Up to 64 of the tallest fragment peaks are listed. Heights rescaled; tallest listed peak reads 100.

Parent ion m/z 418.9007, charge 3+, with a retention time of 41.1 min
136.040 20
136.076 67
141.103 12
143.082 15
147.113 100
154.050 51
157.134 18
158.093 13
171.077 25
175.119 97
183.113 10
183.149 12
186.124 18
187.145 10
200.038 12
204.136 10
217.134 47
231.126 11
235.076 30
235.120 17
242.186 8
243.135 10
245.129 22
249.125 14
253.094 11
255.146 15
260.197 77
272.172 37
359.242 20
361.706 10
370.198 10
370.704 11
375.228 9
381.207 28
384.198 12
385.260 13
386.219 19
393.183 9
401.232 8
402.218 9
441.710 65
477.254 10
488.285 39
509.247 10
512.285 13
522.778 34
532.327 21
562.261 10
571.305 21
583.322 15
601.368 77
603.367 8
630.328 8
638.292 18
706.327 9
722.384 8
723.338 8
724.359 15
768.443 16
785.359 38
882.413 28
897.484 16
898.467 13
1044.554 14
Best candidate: LPFEK[+57.0215]AHDIK, probability 0.90
PTMs: carbamidomethylation on K5 | Calculated mass: 1253.6768 Da | Error: +2.7 ppm | Explained intensity: 26% | Cleavages seen: 9 of 9 | Stretches of unproven order: none
Peaks accounted for: {"147.113": "y1", "183.149": "a2", "242.186": "y2-H2O", "260.197": "y2", "375.228": "y3", "381.207": "y9(3+)", "509.247": "internal-K[+57.0215]AHD", "512.285": "y4", "522.778": "y8(2+)", "571.305": "y9(2+)", "583.322": "y5", "630.328": "internal-PFEK[+57.0215]A", "768.443": "y6", "897.484": "y7", "1044.554": "y8"}

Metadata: Source organism: Bombyx mori. Digestion enzyme: trypsin. The fragmentation method was HCD, and the measurements were made on Orbitrap Exploris 480.